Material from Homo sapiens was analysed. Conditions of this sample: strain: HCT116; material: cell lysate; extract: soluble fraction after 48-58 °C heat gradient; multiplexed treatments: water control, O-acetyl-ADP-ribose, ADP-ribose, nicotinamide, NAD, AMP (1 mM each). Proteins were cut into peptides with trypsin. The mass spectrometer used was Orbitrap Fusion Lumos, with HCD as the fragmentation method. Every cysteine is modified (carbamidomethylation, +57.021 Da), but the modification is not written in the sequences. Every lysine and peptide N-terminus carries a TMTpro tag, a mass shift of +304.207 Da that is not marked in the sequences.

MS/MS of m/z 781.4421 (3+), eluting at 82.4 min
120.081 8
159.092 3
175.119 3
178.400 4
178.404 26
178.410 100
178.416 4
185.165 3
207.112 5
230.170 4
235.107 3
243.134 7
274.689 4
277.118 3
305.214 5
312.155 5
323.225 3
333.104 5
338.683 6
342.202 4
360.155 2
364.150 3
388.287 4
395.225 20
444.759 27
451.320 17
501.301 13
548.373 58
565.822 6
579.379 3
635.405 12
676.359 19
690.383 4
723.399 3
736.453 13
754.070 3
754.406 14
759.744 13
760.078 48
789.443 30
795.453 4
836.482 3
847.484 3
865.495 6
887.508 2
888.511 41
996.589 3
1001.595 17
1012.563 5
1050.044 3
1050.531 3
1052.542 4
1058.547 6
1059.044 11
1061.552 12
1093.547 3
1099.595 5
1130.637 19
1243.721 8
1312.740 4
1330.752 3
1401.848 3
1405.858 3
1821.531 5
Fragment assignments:
mz,ion
451.32,y1 +K
548.37,y2 +P
274.69,y2^2+
635.41,y3 +S
736.45,y4 +T
865.50,y5 +E
1012.56,y6 +F
1099.60,y7 +S
676.36,b3 +NQE
789.44,b4 +I
888.51,b5 +V
1001.60,b6 +I
1130.64,b7 +E
1243.72,b8 +I
1330.75,b9 +S
847.48,y5-18
1312.74,b9-18
342.20,internal EIV
364.15,internal SFE
120.08,imm(F)
305.21,tag ion
Peptide matches:
- NQEIVIEISFETSPK [99%]
Mods: only the fixed ones
Elemental formula: C93[13C]14H174N20[15N]4O33
Explained intensity: 41%
Cleavages seen: 12 of 14
Source protein: Leukotriene A-4 hydrolase (LTA4H, P09960)
Protein positions: 98-112
Measured neutral mass: 2341.304 Da
Residues the ladder does not order: N1-E3